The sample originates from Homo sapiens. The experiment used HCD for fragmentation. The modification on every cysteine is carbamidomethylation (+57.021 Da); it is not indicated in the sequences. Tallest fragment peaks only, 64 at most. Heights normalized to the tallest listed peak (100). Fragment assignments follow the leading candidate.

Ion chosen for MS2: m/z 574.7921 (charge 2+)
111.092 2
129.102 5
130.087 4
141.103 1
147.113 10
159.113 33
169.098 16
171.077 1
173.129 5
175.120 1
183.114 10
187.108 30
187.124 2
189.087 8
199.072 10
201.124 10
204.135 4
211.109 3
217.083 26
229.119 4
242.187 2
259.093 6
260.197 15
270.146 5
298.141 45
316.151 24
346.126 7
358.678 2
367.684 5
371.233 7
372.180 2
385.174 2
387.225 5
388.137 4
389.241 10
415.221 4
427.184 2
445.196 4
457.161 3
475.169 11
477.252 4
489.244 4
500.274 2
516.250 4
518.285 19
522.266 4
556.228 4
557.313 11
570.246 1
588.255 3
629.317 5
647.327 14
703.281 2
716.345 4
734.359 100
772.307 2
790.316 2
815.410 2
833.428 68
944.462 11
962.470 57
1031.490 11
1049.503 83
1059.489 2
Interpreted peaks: y1 +K 147.11; y2 +L 260.20; y3 +E 389.24; y4 +E 518.29; y5 +E 647.33; y6 +S 734.36; y6++ 367.68; y7 +V 833.43; y8 +E 962.47; y9 +S 1049.50; b2 +VS 187.11; b3 +E 316.15; b4 +V 415.22; y1-H2O 129.10; y1-NH3 130.09; y2-H2O 242.19; y3-H2O 371.23; y4-H2O 500.27; y5-H2O 629.32; y6-H2O 716.35; y6-H2O++ 358.68; y7-H2O 815.41; y8-H2O 944.46; y9-H2O 1031.49; y9-H2O++ 516.25; b2-H2O 169.10; b3-H2O 298.14; a2 159.11; a4 387.23; int. SE-CO 189.09; int. SE-H2O 199.07; int. EV-CO 201.12; int. EV-H2O 211.11; int. SE 217.08; int. EV 229.12; int. EE 259.09; int. SEE 346.13; int. EEL 372.18; int. EEE 388.14; int. EVSE 445.20; int. SEEE 475.17
Leading candidate: VSEVSEEELK
P(correct): 0.99
Lower-ranked matches: nothing close
Modified residues: none
Chemical formula: C48H81N11O21
Calculated monoisotopic mass: 1147.5608 Da
Precursor mass error: +7.7 ppm
Bond coverage: 9 of 9
Protein match: Ubiquitin-like modifier-activating enzyme 5 (UBA5, Q9GZZ9)
Protein positions: 346-355
Taxon: Homo sapiens
Order not fixed by the main ion series: none